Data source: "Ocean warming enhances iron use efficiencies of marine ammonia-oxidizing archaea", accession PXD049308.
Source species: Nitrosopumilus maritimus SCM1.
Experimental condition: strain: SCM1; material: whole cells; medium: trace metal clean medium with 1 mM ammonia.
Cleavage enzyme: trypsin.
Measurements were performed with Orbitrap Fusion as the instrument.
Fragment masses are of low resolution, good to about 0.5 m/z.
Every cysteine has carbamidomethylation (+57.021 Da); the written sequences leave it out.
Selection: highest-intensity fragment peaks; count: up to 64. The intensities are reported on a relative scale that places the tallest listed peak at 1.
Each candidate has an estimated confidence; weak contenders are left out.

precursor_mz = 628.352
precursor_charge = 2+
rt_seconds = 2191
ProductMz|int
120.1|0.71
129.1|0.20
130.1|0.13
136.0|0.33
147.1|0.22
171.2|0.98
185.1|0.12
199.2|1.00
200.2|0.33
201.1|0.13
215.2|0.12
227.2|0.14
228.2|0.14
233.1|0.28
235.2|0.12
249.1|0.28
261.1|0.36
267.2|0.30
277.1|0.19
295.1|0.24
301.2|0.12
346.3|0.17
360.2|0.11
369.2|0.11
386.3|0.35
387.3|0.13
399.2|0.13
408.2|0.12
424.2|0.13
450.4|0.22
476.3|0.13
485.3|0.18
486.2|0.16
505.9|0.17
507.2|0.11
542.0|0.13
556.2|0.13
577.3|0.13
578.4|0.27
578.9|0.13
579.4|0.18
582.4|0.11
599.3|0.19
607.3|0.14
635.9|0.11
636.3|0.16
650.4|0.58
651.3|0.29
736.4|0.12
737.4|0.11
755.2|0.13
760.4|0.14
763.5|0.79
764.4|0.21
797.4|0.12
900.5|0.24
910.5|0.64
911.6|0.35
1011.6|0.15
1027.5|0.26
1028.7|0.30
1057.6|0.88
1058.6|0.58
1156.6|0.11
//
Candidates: {"VVFFLAETTTK": "99%"}
PTMs: none
Monoisotopic mass: 1254.6860 Da
Matched intensity: 50%
Backbone bonds with an ion: 8 of 10
Order not shown by the fragments: none
Identified fragments: 120.1 -> Imm-F, 129.1 -> y1-H2O, 147.1 -> y1, 171.2 -> a2, 199.2 -> b2, 346.3 -> b3, 450.4 -> y4, 578.9 -> y10^2+, 579.4 -> y5, 650.4 -> y6, 651.3 -> y6 iso1, 763.5 -> y7, 764.4 -> y7 iso1, 910.5 -> y8, 911.6 -> y8 iso1, 1057.6 -> y9, 1058.6 -> y9 iso1, 1156.6 -> y10